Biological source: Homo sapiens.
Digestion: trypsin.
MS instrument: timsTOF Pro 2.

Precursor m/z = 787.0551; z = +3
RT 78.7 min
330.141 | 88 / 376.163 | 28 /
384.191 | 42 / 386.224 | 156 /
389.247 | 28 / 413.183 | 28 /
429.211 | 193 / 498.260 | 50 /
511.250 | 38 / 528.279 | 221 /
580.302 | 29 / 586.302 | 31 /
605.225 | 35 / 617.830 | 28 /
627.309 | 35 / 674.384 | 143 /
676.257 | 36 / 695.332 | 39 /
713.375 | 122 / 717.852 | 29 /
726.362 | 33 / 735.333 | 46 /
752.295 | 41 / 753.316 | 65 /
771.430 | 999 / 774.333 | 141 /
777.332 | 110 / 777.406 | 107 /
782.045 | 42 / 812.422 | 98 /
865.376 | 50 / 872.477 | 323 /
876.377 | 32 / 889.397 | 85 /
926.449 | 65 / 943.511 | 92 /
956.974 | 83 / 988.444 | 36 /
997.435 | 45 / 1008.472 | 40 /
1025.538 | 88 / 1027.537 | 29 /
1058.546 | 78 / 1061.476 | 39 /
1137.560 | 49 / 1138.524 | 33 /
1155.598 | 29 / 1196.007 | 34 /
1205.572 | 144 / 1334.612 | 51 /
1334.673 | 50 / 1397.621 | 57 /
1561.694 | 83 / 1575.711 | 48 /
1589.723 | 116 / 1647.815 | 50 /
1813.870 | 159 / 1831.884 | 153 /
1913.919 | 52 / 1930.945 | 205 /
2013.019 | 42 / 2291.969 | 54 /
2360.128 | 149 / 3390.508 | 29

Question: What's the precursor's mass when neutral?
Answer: Evaluating 3 × (m/z − 1.00728) gives 2358.143 Da.

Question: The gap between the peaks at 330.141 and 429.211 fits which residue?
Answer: Spacing 99.070 -> valine (V), residue mass 99.068.

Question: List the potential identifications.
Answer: SNQVVGQVNVEM[Oxidation]DATPGIDLTR 99%

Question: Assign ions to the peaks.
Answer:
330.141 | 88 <b3> / 376.163 | 28 <n/a> /
384.191 | 42 <n/a> / 386.224 | 156 <y7 2+> /
389.247 | 28 <y3> / 413.183 | 28 <n/a> /
429.211 | 193 <b4> / 498.260 | 50 <n/a> /
511.250 | 38 <b5-NH3> / 528.279 | 221 <b5> /
580.302 | 29 <n/a> / 586.302 | 31 <n/a> /
605.225 | 35 <n/a> / 617.830 | 28 <n/a> /
627.309 | 35 <n/a> / 674.384 | 143 <y6> /
676.257 | 36 <n/a> / 695.332 | 39 <n/a> /
713.375 | 122 <n/a> / 717.852 | 29 <n/a> /
726.362 | 33 <n/a> / 735.333 | 46 <n/a> /
752.295 | 41 <n/a> / 753.316 | 65 <n/a> /
771.430 | 999 <y7> / 774.333 | 141 <n/a> /
777.332 | 110 <n/a> / 777.406 | 107 <n/a> /
782.045 | 42 <n/a> / 812.422 | 98 <b8> /
865.376 | 50 <n/a> / 872.477 | 323 <y8> /
876.377 | 32 <n/a> / 889.397 | 85 <n/a> /
926.449 | 65 <n/a> / 943.511 | 92 <y9> /
956.974 | 83 <y18-H2O 2+> / 988.444 | 36 <n/a> /
997.435 | 45 <n/a> / 1008.472 | 40 <n/a> /
1025.538 | 88 <b10> / 1027.537 | 29 <n/a> /
1058.546 | 78 <y10> / 1061.476 | 39 <n/a> /
1137.560 | 49 <b11-NH3> / 1138.524 | 33 <n/a> /
1155.598 | 29 <n/a> / 1196.007 | 34 <n/a> /
1205.572 | 144 <y11> / 1334.612 | 51 <y12> /
1334.673 | 50 <n/a> / 1397.621 | 57 <n/a> /
1561.694 | 83 <n/a> / 1575.711 | 48 <n/a> /
1589.723 | 116 <n/a> / 1647.815 | 50 <n/a> /
1813.870 | 159 <y17-H2O> / 1831.884 | 153 <y17> /
1913.919 | 52 <y18-NH3> / 1930.945 | 205 <y18> /
2013.019 | 42 <y19-NH3> / 2291.969 | 54 <n/a> /
2360.128 | 149 <n/a> / 3390.508 | 29 <n/a>

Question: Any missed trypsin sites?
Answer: Missed cleavages: none.

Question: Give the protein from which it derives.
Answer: Keratin, type I cytoskeletal 13 (KRT13, P13646), residues 251 to 272.